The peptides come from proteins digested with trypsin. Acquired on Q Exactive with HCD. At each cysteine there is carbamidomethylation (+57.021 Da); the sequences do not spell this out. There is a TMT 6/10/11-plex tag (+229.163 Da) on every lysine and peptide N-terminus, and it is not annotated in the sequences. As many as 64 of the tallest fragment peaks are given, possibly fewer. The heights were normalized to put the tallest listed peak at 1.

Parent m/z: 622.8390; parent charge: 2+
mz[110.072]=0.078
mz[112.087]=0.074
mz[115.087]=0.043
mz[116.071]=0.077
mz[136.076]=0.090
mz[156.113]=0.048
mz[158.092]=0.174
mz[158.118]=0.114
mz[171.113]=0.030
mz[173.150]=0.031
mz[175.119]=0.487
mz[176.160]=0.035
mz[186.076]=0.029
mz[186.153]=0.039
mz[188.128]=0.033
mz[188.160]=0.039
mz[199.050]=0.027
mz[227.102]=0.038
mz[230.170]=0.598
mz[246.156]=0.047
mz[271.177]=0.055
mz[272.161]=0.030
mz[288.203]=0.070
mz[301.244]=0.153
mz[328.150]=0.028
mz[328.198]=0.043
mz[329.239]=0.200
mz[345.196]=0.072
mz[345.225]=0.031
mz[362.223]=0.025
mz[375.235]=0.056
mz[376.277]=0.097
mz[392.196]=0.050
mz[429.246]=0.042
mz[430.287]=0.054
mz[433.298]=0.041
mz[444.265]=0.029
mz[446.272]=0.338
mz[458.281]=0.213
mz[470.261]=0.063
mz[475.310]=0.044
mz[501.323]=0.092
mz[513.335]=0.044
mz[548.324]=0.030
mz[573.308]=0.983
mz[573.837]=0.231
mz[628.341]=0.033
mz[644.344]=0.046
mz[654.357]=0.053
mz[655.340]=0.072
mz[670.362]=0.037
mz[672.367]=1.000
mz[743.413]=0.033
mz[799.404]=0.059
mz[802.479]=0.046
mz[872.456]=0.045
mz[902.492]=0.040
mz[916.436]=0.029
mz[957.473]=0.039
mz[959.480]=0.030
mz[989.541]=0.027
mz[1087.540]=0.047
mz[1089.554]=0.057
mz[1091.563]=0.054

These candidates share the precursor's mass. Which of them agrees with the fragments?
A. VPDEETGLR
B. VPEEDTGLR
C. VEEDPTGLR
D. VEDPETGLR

Option D: VEDPETGLR.

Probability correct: 0.99
Identified fragments: immonium R-NH3 112.09; y1-NH3 158.09; int GL 171.11; y1 175.12; int PE 227.10; tag ion 230.17; y2-NH3 271.18; int TGL 272.16; y2 288.20; a1 301.24; int PET 328.15; y3-NH3 328.20; b1 329.24; y3 345.23; y4-NH3 429.25; a2 430.29; y4 446.27; b2 458.28; b3 573.31; y6-H2O 654.36; y6-NH3 655.34; b4 670.36; y6 672.37; b5 799.40; y8 916.44; b7 957.47